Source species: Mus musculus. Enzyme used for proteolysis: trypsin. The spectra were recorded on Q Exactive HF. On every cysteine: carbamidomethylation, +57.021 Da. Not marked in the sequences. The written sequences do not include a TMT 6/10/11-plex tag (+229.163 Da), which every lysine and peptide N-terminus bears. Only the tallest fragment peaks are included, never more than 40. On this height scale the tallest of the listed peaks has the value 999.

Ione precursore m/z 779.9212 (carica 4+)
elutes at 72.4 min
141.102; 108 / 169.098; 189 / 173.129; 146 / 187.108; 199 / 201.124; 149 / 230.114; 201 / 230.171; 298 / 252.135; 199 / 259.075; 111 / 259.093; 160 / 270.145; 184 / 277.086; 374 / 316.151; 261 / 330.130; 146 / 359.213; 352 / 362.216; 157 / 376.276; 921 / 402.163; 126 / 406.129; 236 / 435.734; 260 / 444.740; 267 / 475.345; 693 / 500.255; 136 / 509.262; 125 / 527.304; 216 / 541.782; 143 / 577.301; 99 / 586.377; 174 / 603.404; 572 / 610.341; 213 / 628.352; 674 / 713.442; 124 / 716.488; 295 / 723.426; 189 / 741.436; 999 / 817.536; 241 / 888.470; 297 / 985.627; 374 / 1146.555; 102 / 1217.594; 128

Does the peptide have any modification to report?
Yes. Modification entry: oxidation on M6.

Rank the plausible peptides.
* EPATIM[+15.9949]EEAVSIDVTQGDPATLQVK	0.99

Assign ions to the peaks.
141.102 int PA-CO; 169.098 int PA; 173.129 int SI-CO; 187.108 int VS; 201.124 int SI; 230.114 int TQ; 230.171 intact tag; 252.135 int PAT-H2O; 259.075 int M[+15.9949]E-H2O; 259.093 int EE; 270.145 int PAT; 277.086 int M[+15.9949]E; 316.151 int SID; 330.130 int EEA; 359.213 b1; 376.276 y1; 402.163 int TQGD; 406.129 int M[+15.9949]EE; 475.345 y2; 527.304 b3; 586.377 y3-NH3; 603.404 y3; 610.341 b4-H2O; 628.352 b4; 713.442 a5; 716.488 y4; 723.426 b5-H2O; 741.436 b5; 817.536 y5; 888.470 b6; 985.627 y7; 1146.555 b8; 1217.594 b9

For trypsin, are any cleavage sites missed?
None present.

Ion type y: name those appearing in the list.
y1, y2, y3, y4, y5 and y7.